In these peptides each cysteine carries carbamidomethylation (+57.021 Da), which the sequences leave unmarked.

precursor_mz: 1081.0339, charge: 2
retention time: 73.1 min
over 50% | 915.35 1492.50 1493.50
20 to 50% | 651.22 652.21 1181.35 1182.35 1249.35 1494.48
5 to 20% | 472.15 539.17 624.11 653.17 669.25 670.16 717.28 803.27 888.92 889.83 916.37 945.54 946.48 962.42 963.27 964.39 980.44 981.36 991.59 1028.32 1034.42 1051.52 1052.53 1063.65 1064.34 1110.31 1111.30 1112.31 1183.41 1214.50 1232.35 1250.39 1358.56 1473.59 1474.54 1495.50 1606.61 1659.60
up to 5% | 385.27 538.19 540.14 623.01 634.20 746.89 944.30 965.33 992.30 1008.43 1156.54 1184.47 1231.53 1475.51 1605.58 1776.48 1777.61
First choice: EAALGNIPTIAFCDTDSPLR
ID confidence: 99%
Molecular formula: C93H149N25O32S; Monoisotopic mass: 2160.0521 Da; Precursor mass error: +0.5 ppm; Intensity explained: 48%; Stretches of unproven order: E1-A3, G5-N6, P8-I10, T15-D16, S17-R20
Assigned peaks: 472.15: y4 | 538.19: b6-H2O | 539.17: b6-NH3 | 540.14: b6-NH3 iso1 | 651.22: b7-H2O | 652.21: b7-NH3 | 653.17: b7-NH3 iso1 | 669.25: b7 | 670.16: b7 iso1 | 746.89: y13^2+ | 803.27: y7 | 888.92: y16^2+ | 945.54: y17^2+ | 962.42: b10-H2O | 963.27: y8 | 980.44: b10 | 1034.42: b11-NH3 | 1051.52: b11 | 1110.31: y9 | 1111.30: y9 iso1 | 1181.35: y10 | 1182.35: y10 iso1 | 1358.56: b13 | 1473.59: b14 | 1474.54: y13-H2O | 1492.50: y13 | 1605.58: y14

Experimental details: Protease for the digest: trypsin. Fragmentation by CID. Expect fragment mass errors of up to 0.5 m/z.